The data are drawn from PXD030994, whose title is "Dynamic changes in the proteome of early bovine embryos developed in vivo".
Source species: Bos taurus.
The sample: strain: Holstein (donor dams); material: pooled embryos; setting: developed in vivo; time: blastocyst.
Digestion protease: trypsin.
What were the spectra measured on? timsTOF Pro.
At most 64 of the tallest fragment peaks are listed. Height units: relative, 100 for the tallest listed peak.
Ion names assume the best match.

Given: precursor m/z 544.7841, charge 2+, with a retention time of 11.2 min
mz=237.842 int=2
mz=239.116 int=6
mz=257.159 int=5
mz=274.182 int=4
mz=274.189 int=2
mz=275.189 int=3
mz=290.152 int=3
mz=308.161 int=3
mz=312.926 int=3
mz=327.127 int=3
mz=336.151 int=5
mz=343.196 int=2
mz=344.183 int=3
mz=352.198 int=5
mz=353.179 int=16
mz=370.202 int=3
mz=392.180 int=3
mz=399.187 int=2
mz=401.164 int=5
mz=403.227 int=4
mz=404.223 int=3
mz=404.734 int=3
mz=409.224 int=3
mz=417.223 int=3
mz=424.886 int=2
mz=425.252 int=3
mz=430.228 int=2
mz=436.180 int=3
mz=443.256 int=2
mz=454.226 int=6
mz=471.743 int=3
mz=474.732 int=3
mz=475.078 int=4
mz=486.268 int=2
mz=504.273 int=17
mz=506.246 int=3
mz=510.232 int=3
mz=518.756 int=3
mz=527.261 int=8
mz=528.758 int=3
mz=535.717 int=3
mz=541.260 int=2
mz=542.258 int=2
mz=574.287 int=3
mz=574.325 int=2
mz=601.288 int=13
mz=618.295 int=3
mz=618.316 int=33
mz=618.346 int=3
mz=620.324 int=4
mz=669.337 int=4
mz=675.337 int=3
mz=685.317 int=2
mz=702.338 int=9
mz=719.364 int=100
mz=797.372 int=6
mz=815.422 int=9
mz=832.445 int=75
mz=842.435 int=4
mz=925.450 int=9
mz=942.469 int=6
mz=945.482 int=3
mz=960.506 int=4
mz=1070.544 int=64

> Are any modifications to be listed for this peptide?
No, there is none to report.

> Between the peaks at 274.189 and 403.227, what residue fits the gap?
The distance between the peaks is 129.038, which fits the residue mass of glutamate (E), 129.043.

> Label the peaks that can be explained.
257.159 y2-NH3, 274.189 y2, 343.196 QLT internal, 352.198 b3-H2O, 353.179 b3-NH3, 370.202 b3, 403.227 y3, 430.228 LTNT internal, 454.226 b4-NH3, 486.268 y4-H2O, 504.273 y4, 601.288 y5-NH3, 618.316 y5, 702.338 y6-NH3, 719.364 y6, 797.372 b7-H2O, 815.422 y7-NH3, 832.445 y7, 960.506 y8

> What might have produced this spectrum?
QQLTNTEVR
Estimated confidence: very high

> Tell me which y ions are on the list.
y2, y3, y4, y5, y6, y7 and y8.